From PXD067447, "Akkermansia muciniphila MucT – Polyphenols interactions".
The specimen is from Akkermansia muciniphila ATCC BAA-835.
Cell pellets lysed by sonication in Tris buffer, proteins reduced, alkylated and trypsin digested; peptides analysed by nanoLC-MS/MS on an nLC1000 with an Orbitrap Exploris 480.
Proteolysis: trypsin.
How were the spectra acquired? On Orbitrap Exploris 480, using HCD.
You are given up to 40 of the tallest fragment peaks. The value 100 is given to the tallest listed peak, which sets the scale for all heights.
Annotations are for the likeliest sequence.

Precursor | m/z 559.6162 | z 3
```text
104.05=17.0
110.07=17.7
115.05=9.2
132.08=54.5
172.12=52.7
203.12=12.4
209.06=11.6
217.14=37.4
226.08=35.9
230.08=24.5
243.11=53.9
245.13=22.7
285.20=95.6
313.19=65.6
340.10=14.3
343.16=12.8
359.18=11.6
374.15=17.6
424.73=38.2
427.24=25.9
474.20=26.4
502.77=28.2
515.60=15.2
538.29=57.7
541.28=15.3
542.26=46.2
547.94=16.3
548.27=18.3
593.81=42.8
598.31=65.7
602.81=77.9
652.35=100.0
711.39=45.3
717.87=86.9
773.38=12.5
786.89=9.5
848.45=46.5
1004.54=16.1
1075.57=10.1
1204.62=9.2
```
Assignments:
104.05 → imm. M
110.07 → imm. H
226.08 → b2-NH3
243.11 → b2
359.18 → int QMV
374.15 → b3
424.73 → y7 2+
502.77 → y9 2+
538.29 → y10 2+
541.28 → y4
593.81 → y11-H2O 2+
598.31 → y5
602.81 → y11 2+
652.35 → y12 2+
711.39 → y6
717.87 → y13 2+
773.38 → y14-NH3 2+
848.45 → y7
1004.54 → y9
1075.57 → y10
1204.62 → y11
Top hit: NQMVEAGVHLGHQTR
Match confidence: confident, 99%
Mods: none; Elemental formula: C69H113N25O22S; Mass error: +3.3 ppm; Matched intensity: 59%; Organism: Akkermansia muciniphila; Precursor neutral mass: 1675.827 Da; Specificity: one end was not made by the enzyme; Order not fixed by the main ion series: N1-Q2, G7-V8, H12-R15